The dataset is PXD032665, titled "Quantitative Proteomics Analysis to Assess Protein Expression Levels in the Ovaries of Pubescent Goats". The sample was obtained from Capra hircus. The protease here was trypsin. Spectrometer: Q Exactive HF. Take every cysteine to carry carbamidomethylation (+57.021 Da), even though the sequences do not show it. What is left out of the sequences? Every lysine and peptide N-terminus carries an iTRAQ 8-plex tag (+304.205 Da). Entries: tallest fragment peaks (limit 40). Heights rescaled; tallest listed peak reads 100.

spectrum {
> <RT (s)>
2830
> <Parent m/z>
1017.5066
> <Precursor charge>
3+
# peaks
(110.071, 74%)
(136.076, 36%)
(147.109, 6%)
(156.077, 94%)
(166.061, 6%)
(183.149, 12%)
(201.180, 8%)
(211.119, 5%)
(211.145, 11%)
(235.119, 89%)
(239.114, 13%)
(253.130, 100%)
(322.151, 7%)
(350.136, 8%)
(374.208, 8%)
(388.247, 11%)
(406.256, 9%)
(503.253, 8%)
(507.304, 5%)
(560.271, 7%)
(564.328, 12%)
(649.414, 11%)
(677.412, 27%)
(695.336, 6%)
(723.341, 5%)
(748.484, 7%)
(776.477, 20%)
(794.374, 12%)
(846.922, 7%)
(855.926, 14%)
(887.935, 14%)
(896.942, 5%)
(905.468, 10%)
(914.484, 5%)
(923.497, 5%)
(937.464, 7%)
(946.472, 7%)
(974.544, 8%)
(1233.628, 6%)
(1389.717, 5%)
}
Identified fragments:
y1+ +H: 156.077
y2+ +P: 253.130
b1+ +T: 406.256
b2+ +T: 507.304
b3+ +G: 564.328
b4+ +I: 677.412
b5+ +V: 776.477
b15++: 896.942
b16++ +V: 946.472
y2-H2O+: 235.119
b7-CH4SO+: 974.544
b10-CH4SO+: 1233.628
b12-CH4SO+: 1389.717
b15-H2O++: 887.935
b16-H2O++: 937.464
a4+: 649.414
a5+: 748.484
PI-CO internal: 183.149
TH-CO internal: 211.119
PI internal: 211.145
TH internal: 239.114
YEG internal: 350.136
PIY internal: 374.208
PIYEG internal: 560.271
Imm-H: 110.071
Imm-Y: 136.076
Call: TTGIVM(ox)DSGDGVTHTVPIYEGYALPH
ID confidence: 90%
Molecular formula: C128[13C]7H208N33[15N]O44S
Theoretical neutral mass: 3049.5010 Da
Mass error: -1.0 ppm
Cleavages seen: 9 of 25
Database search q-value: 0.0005
Specificity: one end was not made by the enzyme